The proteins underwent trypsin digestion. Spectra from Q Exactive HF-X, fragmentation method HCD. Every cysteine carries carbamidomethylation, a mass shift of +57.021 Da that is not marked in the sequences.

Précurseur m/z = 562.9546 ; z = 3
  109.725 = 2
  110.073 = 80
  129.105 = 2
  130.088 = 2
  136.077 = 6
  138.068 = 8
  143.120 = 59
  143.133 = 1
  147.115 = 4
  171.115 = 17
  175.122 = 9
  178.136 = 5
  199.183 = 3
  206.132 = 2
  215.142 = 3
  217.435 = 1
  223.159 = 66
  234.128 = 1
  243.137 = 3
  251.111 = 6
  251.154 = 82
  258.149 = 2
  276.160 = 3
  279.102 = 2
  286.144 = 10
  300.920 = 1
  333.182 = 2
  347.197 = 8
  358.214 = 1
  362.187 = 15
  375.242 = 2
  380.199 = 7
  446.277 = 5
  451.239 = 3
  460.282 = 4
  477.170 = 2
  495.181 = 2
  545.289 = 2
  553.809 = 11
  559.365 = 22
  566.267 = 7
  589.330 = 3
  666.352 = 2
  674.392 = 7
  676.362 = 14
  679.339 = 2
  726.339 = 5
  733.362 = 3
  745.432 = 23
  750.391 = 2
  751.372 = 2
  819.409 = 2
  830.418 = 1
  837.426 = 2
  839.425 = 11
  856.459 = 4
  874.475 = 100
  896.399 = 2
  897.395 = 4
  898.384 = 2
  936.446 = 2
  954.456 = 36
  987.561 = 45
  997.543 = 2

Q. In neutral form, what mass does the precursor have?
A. Take the m/z, subtract 1.00728, multiply what remains by 3, and you get 1685.842 Da.

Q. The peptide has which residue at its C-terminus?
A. K (lysine).

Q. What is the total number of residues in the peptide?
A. 14 amino acid residues.

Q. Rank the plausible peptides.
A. ELLHEEPIYTEGEK
ID confidence: fairly high

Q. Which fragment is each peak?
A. 147.115 y_1, 276.160 y_2, 333.182 y_3, 726.339 y_6, 839.425 y_7, 243.137 b_2, 751.372 b_6, 129.105 y_1-H2O, 130.088 y_1-NH3, 258.149 y_2-H2O, 733.362 b_6-H2O, 830.418 b_7-H2O, 215.142 a_2, 110.073 immonium H, 136.077 immonium Y
Probably co-isolated: HLEADLASIR/2 at m/z 562.81, with 175.122 y_1, 251.154 b_2, 375.242 y_3, 380.199 b_3, 446.277 y_4, 451.239 b_4, 559.365 y_5, 566.267 b_5, 674.392 y_6, 745.432 y_7, 750.391 b_7, 837.426 b_8, 874.475 y_8, 987.561 y_9